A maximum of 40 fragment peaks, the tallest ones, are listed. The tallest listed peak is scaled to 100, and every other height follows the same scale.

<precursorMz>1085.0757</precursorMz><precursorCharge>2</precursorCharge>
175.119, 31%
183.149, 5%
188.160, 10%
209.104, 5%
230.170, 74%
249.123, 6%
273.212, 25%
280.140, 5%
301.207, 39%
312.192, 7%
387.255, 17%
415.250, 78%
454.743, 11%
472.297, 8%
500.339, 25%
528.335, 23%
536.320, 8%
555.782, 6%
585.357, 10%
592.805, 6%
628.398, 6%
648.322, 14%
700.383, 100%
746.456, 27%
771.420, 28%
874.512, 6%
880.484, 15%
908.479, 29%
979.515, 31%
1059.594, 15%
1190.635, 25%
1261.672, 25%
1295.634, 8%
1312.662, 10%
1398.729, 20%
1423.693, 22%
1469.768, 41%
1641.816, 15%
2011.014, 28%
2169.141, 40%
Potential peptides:
1) [TMT6plex]-ANIGDAHAMGQQPITFLR (confident, 99%)
Precursor error: +0.2 ppm; Explained intensity: 91%; Backbone bonds with an ion: 13 of 17; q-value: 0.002; Measured neutral mass: 2168.137 Da
Marked peaks: 175.119 (y1), 209.104 (internal AH), 230.170 (cleaved tag), 249.123 (internal TF), 273.212 (a1), 280.140 (internal AHA), 301.207 (b1), 312.192 (internal PIT), 387.255 (a2), 415.250 (b2), 500.339 (a3), 528.335 (b3), 536.320 (y4), 555.782 (b9^2), 585.357 (b4), 648.322 (b11^2), 700.383 (b5), 746.456 (y6), 771.420 (b6), 874.512 (y7), 880.484 (a7), 908.479 (b7), 979.515 (b8), 1059.594 (y9), 1190.635 (y10), 1261.672 (y11), 1295.634 (b11), 1398.729 (y12), 1423.693 (b12), 1469.768 (y13), 1641.816 (y15), 2169.141 (parent)

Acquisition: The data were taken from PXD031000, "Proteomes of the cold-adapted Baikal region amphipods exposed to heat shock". Experimental condition: organism: Eulimnogammarus verrucosus; material: whole body; mixed conditions: heat shock (24.6 °C, 24 h), control 6 °C before and after exposition, pooled reference. Proteolysis: trypsin. Acquired on Q Exactive. Fragment peaks have been charge-reduced to 1+ wherever their charge could be determined.